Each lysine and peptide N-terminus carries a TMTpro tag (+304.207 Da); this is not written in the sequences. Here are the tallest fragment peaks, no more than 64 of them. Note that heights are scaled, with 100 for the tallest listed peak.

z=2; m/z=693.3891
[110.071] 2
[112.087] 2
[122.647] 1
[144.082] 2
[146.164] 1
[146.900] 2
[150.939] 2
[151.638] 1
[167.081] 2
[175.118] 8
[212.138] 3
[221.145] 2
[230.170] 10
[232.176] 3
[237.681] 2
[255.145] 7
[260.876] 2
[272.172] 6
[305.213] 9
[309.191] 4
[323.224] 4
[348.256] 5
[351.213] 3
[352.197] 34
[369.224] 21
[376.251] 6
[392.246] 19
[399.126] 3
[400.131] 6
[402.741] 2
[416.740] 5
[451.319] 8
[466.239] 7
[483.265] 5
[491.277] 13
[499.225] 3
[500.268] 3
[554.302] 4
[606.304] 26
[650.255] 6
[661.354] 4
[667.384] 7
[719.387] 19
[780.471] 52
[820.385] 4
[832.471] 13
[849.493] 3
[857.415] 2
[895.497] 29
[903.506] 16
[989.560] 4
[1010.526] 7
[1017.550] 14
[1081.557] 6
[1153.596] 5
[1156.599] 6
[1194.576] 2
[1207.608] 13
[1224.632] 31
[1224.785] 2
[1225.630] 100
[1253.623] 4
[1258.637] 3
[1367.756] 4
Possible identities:
1. ADDILANPPR (very strong)
Explained intensity: 53%; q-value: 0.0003; Protein match: Collagen alpha-1(XVIII) chain (Col18a1, P39061); Position in protein: 1551-1560; Neutral mass: 1384.764 Da; Residues whose order the peaks leave open: none
Fragment matches: y1 175.12; y2 272.17; y3 369.22; y4 483.27; y5 554.30; y6 667.38; y7 780.47; y8 895.50; y9 1010.53; b1 376.25; b2 491.28; b3 606.30; b4 719.39; b5 832.47; b6 903.51; b7 1017.55; y2-NH3 255.15; y3-H2O 351.21; y3-NH3 352.20; y4-NH3 466.24; a1 348.26; a7 989.56; immonium R-NH3 112.09; tag ion 305.21

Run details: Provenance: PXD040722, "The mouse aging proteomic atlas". Taxon: Mus musculus. Experimental condition: strain: C57BL/6J; genotype: wild type; mixed in run: ages 6, 15, 24 and 30 months. Protein digestion was performed with trypsin. The experiment used Orbitrap Fusion Lumos as its mass spectrometer.